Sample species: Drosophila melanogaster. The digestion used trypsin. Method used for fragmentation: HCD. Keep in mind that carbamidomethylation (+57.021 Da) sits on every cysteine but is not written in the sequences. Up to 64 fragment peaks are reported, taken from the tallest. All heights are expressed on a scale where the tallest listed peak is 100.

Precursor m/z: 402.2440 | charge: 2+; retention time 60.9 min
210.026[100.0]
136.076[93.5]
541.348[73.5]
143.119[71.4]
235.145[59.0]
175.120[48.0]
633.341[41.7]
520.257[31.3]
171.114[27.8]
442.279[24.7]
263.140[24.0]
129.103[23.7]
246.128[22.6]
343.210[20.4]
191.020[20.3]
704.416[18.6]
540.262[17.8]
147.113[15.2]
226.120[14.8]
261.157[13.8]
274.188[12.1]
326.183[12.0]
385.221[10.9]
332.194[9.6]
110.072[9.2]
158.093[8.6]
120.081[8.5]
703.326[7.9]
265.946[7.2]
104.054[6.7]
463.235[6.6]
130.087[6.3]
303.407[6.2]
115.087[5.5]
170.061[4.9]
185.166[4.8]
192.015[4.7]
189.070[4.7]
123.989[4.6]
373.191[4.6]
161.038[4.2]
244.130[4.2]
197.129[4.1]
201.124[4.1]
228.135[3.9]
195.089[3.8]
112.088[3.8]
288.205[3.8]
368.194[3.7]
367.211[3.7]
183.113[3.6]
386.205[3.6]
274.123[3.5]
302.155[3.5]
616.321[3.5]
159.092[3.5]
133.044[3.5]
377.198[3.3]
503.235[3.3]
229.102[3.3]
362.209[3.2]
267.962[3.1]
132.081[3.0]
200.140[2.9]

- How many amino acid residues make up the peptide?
  It contains 7 residues.

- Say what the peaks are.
  imm(R-17) 112.088
imm(Y) 136.076
y1-17 158.093
y1 175.120
a2 235.145
b2 263.140
y3-17 326.183
y3 343.210
b3 362.209
y4 442.279
y5 541.348
y6 704.416

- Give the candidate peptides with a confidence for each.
  * VYVVPAR, probability 99%
Probably mixed in: AVLGMANK [z=2] - y1 147.113, b2 171.114, y2 261.157, y3 332.194, y4 463.235, y5 520.257, y6 633.341